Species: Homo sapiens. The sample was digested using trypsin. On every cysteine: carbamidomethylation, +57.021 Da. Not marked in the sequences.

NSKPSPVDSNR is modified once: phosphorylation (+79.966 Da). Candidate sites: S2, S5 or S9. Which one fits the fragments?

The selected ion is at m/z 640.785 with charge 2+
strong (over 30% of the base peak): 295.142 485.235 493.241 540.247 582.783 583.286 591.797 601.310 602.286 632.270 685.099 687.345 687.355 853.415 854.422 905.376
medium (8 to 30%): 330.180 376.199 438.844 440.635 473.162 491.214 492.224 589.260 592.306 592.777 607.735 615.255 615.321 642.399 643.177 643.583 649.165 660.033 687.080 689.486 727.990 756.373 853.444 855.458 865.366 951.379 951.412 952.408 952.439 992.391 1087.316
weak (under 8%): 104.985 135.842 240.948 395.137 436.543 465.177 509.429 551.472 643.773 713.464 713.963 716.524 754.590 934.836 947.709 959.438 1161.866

The modification is assigned to S5: NSKPS[Phospho]PVDSNR. Judged by b(3) at 330.180, y(9)²⁺ at 540.247 and y(8) at 951.379, the fit is to S5 and not to S2. S5 fits y(3) at 376.199, y(6) at 687.345 and b(8) at 905.376; the alternative, S9, fails to.

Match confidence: almost certain
Fragment ions:
632.270,p-NH3²⁺
853.415,y(8)-H3PO4
540.247,y(9)²⁺
591.797,p-H3PO4²⁺
687.345,y(6)
905.376,b(8)
376.199,y(3)
491.214,y(4)
756.373,y(7)-H3PO4
992.391,b(9)
330.180,b(3)
951.379,y(8)